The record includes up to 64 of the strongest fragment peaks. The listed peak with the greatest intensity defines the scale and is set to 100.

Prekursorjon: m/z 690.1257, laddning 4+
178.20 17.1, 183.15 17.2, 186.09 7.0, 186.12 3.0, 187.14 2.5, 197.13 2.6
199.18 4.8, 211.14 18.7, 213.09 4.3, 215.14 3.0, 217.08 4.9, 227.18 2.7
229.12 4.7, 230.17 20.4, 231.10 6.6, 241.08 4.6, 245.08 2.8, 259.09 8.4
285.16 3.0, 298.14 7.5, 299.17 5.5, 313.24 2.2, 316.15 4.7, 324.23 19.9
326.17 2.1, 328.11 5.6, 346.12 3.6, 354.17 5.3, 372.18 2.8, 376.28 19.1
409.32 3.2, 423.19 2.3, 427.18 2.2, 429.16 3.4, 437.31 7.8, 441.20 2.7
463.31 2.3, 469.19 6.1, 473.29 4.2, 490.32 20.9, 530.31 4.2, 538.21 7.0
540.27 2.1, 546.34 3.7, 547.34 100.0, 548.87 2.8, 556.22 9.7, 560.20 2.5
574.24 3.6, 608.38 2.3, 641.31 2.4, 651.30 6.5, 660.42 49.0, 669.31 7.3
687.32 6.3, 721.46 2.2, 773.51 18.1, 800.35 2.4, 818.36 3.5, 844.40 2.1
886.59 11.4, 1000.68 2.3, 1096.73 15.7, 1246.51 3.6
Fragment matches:
376.28	y(1)
490.32	y(2)
547.34	y(3)
660.42	y(4)
773.51	y(5)
886.59	y(6)
1096.73	y(8)
548.87	y(8)++
259.09	b(2)
372.18	b(3)
574.24	b(5)
687.32	b(6)
818.36	b(7)
473.29	y(2)-NH3
530.31	y(3)-NH3
241.08	b(2)-H2O
354.17	b(3)-H2O
469.19	b(4)-H2O
556.22	b(5)-H2O
669.31	b(6)-H2O
800.35	b(7)-H2O
1246.51	b(11)-H2O
231.10	a(2)
183.15	int(PI-CO)
186.09	int(AN)
187.14	int(TI-CO)
197.13	int(VP)
199.18	int(IL-CO)
211.14	int(PI)
215.14	int(TI)
217.08	int(TD)
227.18	int(IL)
229.12	int(LD)
245.08	int(DE)
285.16	int(ANV)
298.14	int(LDS-H2O)
299.17	int(IAN)
316.15	int(LDS)
324.23	int(PIL)
328.11	int(TDE-H2O)
346.12	int(TDE)
437.31	int(PILI)
230.17	cleaved tag
Leading candidate: EELDSLMTDETIANVPILILGNK(tmt)
ID confidence: very high
Modifications: a TMT 6/10/11-plex tag on K23
Calculated mass: 2756.4721 Da
Precursor mass error: +0.6 ppm
Matched intensity: 86%
Bond coverage: 12 of 22
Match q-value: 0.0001
Protein match: Small COPII coat GTPase SAR1B (Sar1b, Q9CQC9)
Residues whose order the peaks leave open: D4-S5, T8-V15, P16-I17

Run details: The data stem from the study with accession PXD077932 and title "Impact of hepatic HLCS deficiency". The sample analysed here came from Mus musculus. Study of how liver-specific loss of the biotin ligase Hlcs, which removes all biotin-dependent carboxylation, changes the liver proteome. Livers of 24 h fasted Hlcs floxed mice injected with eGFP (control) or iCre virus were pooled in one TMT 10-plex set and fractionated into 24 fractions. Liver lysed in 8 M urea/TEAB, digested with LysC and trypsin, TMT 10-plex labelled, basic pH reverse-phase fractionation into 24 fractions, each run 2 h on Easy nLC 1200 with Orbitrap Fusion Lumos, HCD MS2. Conditions of this sample: run type: fraction series; material: liver; genotype: Hlcs floxed; time: 24 h fasted; tmt mix: eGFP-injected control and iCre-injected Hlcs liver knockout; fraction: 4. Enzyme used for proteolysis: trypsin. Instrument: Orbitrap Fusion Lumos, HCD.